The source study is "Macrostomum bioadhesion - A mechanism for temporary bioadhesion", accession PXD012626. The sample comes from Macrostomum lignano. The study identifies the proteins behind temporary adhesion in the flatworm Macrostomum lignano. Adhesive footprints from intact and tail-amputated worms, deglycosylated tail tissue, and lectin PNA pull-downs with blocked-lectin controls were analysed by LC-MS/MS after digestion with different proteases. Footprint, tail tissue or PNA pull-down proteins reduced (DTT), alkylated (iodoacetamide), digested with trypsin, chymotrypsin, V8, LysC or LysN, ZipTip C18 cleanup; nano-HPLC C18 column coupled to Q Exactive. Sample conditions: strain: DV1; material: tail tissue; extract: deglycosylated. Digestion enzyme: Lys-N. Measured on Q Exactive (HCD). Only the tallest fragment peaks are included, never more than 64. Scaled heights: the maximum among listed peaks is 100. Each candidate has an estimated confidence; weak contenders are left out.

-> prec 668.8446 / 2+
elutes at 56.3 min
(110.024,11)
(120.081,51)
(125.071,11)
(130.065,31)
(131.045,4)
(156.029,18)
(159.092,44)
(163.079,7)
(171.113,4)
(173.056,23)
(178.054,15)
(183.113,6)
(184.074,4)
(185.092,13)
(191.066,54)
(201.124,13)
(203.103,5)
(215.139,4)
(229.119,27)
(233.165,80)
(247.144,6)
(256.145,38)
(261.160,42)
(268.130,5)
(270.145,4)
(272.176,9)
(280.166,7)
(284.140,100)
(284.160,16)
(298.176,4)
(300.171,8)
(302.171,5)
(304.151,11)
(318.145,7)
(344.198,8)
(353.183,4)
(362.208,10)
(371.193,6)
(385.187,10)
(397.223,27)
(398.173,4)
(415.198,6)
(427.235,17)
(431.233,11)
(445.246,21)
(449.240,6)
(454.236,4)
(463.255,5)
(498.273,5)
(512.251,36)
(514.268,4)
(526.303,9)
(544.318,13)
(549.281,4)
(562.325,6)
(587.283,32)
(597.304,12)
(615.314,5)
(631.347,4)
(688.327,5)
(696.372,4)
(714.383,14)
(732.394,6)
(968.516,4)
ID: FITTVSTPWLDG
Confidence: 0.99
Alternatives: n/a
Modifications: none
Intensity explained: 75%
Observed mass: 1335.675 Da
Cleavage: one end was not made by the enzyme
Stretches of unproven order: F1-I2, P8-W9, D11-G12
Peak identities:
- 284.140: internal PW
- 233.165: a2
- 191.066: y2
- 120.081: immonium F
- 159.092: immonium W
- 261.160: b2
- 256.145: internal PW-CO
- 512.251: internal PWLD
- 587.283: y5
- 229.119: internal LD
- 397.223: internal PWL
- 173.056: y2-H2O
- 445.246: b4-H2O
- 284.160: internal TTV-H2O
- 185.092: internal TT-H2O
- 544.318: b5-H2O
- 201.124: internal TV
- 304.151: y3
- 362.208: b3
- 385.187: internal TPW
- 272.176: internal WL-CO
- 344.198: b3-H2O
- 300.171: internal WL
- 732.394: b7-H2O
- 562.325: b5
- 415.198: internal WLD
- 183.113: internal TV-H2O
- 463.255: b4
- 688.327: y6
- 203.103: internal TT
- 498.273: internal TPWL
- 302.171: internal TTV
- 215.139: internal IT
- 631.347: b6-H2O